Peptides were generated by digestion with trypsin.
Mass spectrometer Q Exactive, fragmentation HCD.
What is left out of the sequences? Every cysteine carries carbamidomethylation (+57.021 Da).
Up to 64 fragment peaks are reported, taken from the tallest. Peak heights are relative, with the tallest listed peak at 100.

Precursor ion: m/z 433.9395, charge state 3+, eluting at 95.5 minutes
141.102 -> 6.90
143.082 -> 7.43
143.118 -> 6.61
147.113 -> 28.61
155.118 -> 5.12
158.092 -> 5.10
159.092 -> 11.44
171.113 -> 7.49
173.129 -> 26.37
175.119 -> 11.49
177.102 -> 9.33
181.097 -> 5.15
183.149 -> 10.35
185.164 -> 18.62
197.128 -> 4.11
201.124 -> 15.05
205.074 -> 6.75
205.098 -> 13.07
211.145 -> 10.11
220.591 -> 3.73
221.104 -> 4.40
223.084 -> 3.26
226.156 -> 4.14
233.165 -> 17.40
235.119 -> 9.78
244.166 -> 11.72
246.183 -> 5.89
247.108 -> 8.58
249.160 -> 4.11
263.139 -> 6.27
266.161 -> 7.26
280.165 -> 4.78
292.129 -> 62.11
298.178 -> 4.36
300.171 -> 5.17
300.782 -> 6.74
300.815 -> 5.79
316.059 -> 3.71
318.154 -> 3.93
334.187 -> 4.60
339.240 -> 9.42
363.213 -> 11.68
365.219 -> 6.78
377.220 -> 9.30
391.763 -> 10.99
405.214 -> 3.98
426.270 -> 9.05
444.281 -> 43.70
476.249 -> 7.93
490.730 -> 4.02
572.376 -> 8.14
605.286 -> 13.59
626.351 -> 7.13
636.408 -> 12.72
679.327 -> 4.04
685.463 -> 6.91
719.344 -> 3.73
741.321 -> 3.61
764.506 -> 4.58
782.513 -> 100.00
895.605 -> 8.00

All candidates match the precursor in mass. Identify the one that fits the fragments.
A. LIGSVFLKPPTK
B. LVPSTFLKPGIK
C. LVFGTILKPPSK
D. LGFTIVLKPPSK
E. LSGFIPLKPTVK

E, i.e. LSGFIPLKPTVK. Ion types: b and y; matched: 1 for A, 1 for B, 3 for C, 2 for D and 10 for E.

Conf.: firm
Fragment ions:
- 147.113: y1
- 173.129: a2
- 201.124: b2
- 246.183: y2
- 280.165: internal PTV-H2O
- 292.129: internal SGF
- 298.178: internal PTV
- 339.240: internal PLK
- 377.220: a4
- 391.763: y7++
- 405.214: b4
- 426.270: y4-H2O
- 444.281: y4
- 572.376: y5
- 636.408: internal PLKPTV
- 685.463: y6
- 764.506: y7-H2O
- 782.513: y7
- 895.605: y8